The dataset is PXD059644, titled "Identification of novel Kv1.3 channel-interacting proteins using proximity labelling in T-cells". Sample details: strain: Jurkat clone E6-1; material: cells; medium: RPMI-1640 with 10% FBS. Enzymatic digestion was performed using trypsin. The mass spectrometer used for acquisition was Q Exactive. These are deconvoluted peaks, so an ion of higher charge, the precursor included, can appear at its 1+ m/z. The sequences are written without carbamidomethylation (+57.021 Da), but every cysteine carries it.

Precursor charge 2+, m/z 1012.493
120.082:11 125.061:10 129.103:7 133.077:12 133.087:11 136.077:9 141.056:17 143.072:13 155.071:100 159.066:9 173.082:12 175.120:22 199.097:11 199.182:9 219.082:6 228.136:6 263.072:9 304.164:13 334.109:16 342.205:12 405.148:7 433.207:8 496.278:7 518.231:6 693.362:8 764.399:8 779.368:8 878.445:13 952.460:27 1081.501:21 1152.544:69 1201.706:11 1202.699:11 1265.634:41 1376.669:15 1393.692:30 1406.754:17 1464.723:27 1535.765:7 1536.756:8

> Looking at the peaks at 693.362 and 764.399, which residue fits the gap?
The match is alanine (A): gap 71.037, residue mass 71.037.

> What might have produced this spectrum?
LLDM(ox)AAQIAEGMAFIEER
Assignment confidence: 99%
Alternative assignments: none close

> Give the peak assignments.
[(120.08, "F immonium"), (175.12, "y1+"), (199.18, "a2+"), (219.08, "int(M(ox)A)"), (263.07, "int(DM(ox))"), (304.16, "y2+"), (334.11, "int(DM(ox)A)"), (342.21, "b3+"), (405.15, "int(DM(ox)AA)"), (433.21, "y3+"), (496.28, "b5-CH4SO+"), (693.36, "y5+"), (764.40, "y6+"), (952.46, "y8+"), (1081.50, "y9+"), (1152.54, "y10+"), (1265.63, "y11+"), (1376.67, "y12-NH3+"), (1393.69, "y12+"), (1464.72, "y13+"), (1535.77, "y14+"), (1536.76, "y14+ 13C")]

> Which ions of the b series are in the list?
b3.